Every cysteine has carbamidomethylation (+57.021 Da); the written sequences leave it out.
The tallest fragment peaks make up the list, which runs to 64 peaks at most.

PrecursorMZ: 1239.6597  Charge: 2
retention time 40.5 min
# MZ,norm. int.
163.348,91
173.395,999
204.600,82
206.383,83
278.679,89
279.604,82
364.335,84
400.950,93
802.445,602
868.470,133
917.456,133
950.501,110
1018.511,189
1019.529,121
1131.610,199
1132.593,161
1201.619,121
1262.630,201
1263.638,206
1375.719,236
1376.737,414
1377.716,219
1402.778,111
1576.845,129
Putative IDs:
  VVQVTSTTSTVLMLTDPSSTVGVR, good
PTMs: none
Formula: C105H184N28O38S
Explained intensity: 36%
Bond coverage: 6 of 23
From protein: Cell shape-determining protein MreC (mreC, A0A0D8FXX3)
Position in protein: 160-183
Assigned peaks:
m/z 802.445: y8+
m/z 917.456: y9+
m/z 1018.511: y10+
m/z 1131.610: y11+
m/z 1262.630: y12+
m/z 1263.638: y12+ 13C
m/z 1375.719: y13+

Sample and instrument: Sample species: Ferrimicrobium acidiphilum DSM 19497. Conditions of this sample: run type: fraction series; strain: DSM 19497; material: cells; fraction: basic reverse phase fraction 04. enzyme=trypsin. Fragmentation was carried out by HCD, with Orbitrap Fusion as the instrument.